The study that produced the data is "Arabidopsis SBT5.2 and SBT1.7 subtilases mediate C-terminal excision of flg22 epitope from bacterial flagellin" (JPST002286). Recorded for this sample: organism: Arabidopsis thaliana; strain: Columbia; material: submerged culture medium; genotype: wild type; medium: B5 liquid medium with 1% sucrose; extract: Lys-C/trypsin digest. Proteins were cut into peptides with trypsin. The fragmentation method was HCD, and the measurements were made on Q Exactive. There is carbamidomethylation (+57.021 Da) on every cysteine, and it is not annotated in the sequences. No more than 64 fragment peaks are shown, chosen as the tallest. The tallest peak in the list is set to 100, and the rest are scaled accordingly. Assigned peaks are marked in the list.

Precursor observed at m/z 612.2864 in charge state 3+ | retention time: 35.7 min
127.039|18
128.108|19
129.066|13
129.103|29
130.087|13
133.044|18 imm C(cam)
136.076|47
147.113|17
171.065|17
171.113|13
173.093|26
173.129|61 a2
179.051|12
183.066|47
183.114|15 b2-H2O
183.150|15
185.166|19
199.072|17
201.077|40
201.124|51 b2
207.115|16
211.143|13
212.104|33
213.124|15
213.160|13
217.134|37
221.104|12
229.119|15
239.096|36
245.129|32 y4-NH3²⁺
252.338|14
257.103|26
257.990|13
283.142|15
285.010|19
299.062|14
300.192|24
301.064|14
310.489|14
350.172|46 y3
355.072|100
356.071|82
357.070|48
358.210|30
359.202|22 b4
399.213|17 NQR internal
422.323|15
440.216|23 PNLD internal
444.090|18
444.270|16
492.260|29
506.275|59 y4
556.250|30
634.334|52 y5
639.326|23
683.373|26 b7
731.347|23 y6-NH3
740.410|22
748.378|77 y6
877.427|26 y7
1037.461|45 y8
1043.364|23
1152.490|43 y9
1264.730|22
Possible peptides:
1. VTTGPNLDCENQRPFS - 99%
Mods: only the fixed ones | Elemental formula: C76H119N23O28S | Calculated mass: 1833.8316 Da | Precursor error: +3.2 ppm | Cleavages seen: 9 of 15 | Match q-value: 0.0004